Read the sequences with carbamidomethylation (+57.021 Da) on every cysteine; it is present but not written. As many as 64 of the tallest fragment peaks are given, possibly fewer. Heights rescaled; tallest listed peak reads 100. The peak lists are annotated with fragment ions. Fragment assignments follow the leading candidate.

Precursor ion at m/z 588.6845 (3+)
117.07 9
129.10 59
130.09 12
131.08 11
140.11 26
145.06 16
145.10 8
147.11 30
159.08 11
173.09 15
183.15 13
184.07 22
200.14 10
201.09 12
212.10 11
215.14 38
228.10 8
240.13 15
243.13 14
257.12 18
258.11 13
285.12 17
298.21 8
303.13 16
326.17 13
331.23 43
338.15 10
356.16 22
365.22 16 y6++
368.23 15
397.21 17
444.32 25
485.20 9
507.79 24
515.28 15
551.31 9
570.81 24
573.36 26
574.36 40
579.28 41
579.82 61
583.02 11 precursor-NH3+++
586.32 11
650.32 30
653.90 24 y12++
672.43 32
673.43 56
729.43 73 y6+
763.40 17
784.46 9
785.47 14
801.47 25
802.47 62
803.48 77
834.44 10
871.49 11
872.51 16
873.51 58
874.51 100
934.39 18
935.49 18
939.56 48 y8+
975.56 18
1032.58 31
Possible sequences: {"ESLKPAAKPLPSK[Propionyl]SVR": "very low, 35%"}

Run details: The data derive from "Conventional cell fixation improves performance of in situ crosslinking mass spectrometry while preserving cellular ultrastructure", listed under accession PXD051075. The study's record names Escherichia coli and Homo sapiens. Live, formaldehyde-fixed or fixed+permeabilized A549 cells labeled with 1 mM NHS ester for 30 min, Tris-quenched, formaldehyde reversed by boiling, SP3 cleanup, trypsin digest, C18 ZipTip; nanoLC C18 50 cm, Orbitrap Eclipse DDA stepped HCD. Experimental condition: strain: A549; material: cells; treatment: no fixation; dose: 1 mM labeling reagent; time: 30 min labeling; medium: Ham's F-12K with 10% FBS. Peptides were produced with trypsin as the protease. Spectra were recorded on Orbitrap Eclipse using HCD fragmentation.